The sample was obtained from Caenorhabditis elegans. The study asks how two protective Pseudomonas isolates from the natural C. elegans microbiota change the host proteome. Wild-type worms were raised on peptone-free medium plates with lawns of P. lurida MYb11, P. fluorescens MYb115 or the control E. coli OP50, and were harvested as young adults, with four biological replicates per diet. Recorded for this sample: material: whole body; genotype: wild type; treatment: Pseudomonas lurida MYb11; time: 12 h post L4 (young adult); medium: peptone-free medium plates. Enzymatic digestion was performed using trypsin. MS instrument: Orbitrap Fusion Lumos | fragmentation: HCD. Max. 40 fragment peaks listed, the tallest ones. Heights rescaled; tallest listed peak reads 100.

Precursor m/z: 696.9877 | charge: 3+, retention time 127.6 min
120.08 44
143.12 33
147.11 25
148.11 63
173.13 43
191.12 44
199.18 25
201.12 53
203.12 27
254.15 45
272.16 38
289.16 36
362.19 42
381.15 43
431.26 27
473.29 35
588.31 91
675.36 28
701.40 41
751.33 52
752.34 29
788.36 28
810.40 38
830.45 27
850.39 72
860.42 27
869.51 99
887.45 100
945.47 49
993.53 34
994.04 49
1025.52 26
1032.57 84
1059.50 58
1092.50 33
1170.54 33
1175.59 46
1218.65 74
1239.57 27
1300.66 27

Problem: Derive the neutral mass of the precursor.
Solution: With 1.00728 as the proton mass, (m/z − 1.00728) × 3 = 2087.941 Da.

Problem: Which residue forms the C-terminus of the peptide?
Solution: Arginine [R].

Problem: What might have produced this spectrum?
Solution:
#1 DHQPC[+57.0215]IVFM[+15.9949]DEIDAIGGR (very high, 99%)

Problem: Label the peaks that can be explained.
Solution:
y6 588.31
b7 850.39
b6 751.33
y9 945.47
Imm-F 120.08
b3 381.15
y7 701.40
y3 289.16
y5 473.29
y10 1092.50
y11 1239.57
y8 830.45

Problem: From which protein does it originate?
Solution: Probable 26S proteasome regulatory subunit 10B (rpt-4, O17071), residues 241 to 258.

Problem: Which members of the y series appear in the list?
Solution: y3, y5, y6, y7, y8, y9, y10 and y11.